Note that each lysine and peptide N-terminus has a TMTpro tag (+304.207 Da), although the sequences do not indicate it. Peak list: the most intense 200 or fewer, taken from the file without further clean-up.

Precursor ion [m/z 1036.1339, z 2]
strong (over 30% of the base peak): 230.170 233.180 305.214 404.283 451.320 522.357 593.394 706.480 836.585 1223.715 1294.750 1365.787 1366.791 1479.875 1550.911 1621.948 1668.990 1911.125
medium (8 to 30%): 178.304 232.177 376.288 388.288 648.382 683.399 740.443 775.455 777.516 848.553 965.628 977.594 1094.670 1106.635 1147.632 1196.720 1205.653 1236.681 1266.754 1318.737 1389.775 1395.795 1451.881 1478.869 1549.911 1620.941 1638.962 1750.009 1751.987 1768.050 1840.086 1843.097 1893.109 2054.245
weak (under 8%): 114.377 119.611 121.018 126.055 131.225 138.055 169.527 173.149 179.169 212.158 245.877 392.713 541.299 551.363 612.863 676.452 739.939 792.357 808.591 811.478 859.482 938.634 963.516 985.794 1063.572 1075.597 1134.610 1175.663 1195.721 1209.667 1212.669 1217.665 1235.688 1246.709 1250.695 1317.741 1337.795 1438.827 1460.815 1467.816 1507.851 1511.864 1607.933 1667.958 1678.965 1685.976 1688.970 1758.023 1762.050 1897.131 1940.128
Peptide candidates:
- VKEEEAALAAK (99%)
Modifications: only the fixed ones
Elemental formula: C74[13C]21H162N16[15N]6O27
Protein: Periplakin (Ppl, Q9R269)
Location: 833-843
Residues whose order the peaks leave open: none
Matched peaks:
| m/z | ion |
|---|---|
| 305.21 | intact tag |
| 376.29 | a1 |
| 404.28 | b1 |
| 451.32 | y1 |
| 522.36 | y2 |
| 593.39 | y3 |
| 683.40 | b7++ |
| 706.48 | y4 |
| 739.94 | b8++ |
| 775.46 | b9++ |
| 777.52 | y5 |
| 808.59 | a2 |
| 836.59 | b2 |
| 848.55 | y6 |
| 965.63 | b3 |
| 977.59 | y7 |
| 1094.67 | b4 |
| 1106.64 | y8 |
| 1195.72 | a5 |
| 1217.67 | y9-H2O |
| 1223.72 | b5 |
| 1235.69 | y9 |
| 1266.75 | a6 |
| 1294.75 | b6 |
| 1337.80 | a7 |
| 1365.79 | b7 |
| 1366.79 | b7 M+1 |
| 1478.87 | b8 |
| 1549.91 | b9 |
| 1620.94 | b10 |

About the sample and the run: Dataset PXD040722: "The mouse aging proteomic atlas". organism=Mus musculus. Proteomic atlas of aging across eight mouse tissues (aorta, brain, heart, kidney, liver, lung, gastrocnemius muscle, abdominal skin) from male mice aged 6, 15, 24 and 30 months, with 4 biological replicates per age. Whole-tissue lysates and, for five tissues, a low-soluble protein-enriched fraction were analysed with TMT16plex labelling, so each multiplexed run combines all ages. Sample conditions: strain: C57BL/6J; genotype: wild type; mixed in run: ages 6, 15, 24 and 30 months. enzyme=trypsin. Mass spectrometer used: Orbitrap Fusion Lumos.